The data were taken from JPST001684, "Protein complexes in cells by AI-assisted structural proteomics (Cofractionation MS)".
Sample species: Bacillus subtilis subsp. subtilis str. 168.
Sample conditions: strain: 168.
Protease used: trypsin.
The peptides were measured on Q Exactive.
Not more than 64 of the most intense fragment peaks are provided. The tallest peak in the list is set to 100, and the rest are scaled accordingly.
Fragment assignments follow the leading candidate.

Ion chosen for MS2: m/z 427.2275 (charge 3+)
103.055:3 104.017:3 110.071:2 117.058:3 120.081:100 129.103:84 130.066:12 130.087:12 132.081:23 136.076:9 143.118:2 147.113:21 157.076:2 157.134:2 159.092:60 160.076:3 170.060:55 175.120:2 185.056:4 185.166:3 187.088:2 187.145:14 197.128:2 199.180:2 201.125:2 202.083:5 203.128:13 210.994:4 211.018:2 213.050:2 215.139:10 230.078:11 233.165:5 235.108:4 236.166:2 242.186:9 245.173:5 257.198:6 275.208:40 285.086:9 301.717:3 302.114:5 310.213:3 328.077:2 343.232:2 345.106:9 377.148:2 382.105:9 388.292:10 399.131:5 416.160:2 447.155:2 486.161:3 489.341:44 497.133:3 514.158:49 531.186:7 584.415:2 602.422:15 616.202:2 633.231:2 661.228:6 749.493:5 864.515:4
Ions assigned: 120.08: Imm-F; 129.10: y1-H2O; 130.09: y1-NH3; 147.11: y1; 159.09: Imm-W; 187.15: int(LT-CO); 197.13: int(LT-H2O); 202.08: int(DN-CO); 215.14: int(LT); 230.08: int(DN); 236.17: y4-H2O^2; 242.19: int(IK); 245.17: y4^2; 257.20: y2-H2O; 275.21: y2; 301.72: y5^2; 302.11: b2; 343.23: int(TIK); 345.11: int(DND); 377.15: int(NDF); 388.29: y3; 399.13: b3-NH3; 416.16: b3; 489.34: y4; 514.16: b4-NH3; 531.19: b4; 584.42: y5-H2O; 602.42: y5; 661.23: b5-NH3; 749.49: y6; 864.52: y7
Top hit: WDNDFLTIKK (prob. 0.99)
Modified residues: none
Organism: Bacillus subtilis
Measured neutral mass: 1278.661 Da